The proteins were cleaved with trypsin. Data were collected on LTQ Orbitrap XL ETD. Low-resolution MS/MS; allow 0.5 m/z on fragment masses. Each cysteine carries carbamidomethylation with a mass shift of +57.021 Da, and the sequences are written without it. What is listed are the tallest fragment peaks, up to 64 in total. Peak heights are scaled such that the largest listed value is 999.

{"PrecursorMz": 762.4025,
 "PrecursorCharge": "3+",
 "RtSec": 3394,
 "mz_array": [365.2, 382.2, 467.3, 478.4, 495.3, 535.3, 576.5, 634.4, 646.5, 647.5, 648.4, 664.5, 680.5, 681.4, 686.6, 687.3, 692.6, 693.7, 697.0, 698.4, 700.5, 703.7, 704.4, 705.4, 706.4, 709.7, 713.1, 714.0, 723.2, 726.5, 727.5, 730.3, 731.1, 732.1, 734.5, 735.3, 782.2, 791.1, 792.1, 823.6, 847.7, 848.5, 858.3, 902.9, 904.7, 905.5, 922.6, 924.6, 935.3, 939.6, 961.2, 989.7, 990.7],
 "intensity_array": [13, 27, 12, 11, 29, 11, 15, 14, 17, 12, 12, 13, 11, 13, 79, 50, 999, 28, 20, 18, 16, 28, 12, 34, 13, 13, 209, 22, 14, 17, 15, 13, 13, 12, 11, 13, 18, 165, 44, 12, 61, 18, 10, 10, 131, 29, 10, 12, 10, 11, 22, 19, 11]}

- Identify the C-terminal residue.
  It is lysine (K).

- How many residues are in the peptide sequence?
  21 residues in total.

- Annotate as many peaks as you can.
  713.1: y12++, 791.1: y14++, 847.7: y15++, 904.7: y16++, 961.2: y17++, 692.6: y19+++, 705.4: b7, 687.3: b7-H2O, 706.4: b7 M+1

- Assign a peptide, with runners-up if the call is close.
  {"(pyro)-QVPGLNIGVPHEHTYAVELTK": "very high, 99%"}

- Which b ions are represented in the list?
  b7.

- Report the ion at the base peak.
  The signal at m/z 692.6 corresponds to y19+++, namely the last 19 residues (PGLNIGVPHEHTYAVELTK), charge 3+.

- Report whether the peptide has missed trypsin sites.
  No, none.

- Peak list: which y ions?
  y12, y14, y15, y16, y17 and y19.